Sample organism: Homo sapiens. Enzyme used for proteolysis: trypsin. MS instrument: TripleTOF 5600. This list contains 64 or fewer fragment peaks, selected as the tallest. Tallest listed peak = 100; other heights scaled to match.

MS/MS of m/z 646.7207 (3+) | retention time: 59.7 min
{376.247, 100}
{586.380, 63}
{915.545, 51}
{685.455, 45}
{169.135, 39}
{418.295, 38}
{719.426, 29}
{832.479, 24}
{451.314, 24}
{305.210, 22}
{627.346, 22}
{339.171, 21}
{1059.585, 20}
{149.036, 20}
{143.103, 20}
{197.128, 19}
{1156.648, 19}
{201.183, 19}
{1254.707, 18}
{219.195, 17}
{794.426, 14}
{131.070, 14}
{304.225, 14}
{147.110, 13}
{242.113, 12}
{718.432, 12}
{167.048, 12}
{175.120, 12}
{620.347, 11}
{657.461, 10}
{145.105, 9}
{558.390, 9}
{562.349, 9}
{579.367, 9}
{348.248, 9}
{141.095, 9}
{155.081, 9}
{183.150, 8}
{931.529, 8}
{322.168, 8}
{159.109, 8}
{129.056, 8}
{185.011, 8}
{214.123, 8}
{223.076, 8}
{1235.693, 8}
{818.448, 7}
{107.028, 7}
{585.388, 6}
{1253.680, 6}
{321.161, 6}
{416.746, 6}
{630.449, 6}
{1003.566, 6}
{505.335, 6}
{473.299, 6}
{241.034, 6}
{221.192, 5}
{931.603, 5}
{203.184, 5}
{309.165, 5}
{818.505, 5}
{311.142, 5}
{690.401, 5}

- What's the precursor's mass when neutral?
  1937.140 Da, from (m/z − 1.00728) × 3.

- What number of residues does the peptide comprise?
  The peptide is 16 residues long.

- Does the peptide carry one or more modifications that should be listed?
  Yes, the following: an iTRAQ 8-plex tag on the N-terminus.

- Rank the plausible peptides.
  (+304.21)-APLVPPGSPVVNALFR (confident, 99%)

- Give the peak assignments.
  155.081 int PG; 175.120 y1; 197.128 int VP; 242.113 int PGS; 305.210 cleaved tag; 348.248 a1; 376.247 b1; 473.299 b2; 558.390 a3; 586.380 b3; 620.347 y5; 627.346 y12++; 657.461 a4; 685.455 b4; 719.426 y6; 915.545 y8; 1059.585 y10; 1156.648 y11; 1235.693 y12-H2O; 1253.680 y12

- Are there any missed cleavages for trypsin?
  The peptide contains none.

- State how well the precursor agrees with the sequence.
  The calculated m/z equals 646.7208; accordingly, the error equals -0.1 ppm.

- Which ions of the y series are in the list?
  y1, y5, y6, y8, y10, y11 and y12.

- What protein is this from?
  Inositol-3-phosphate synthase 1 (ISYNA1, Q9NPH2), residues 466 to 481.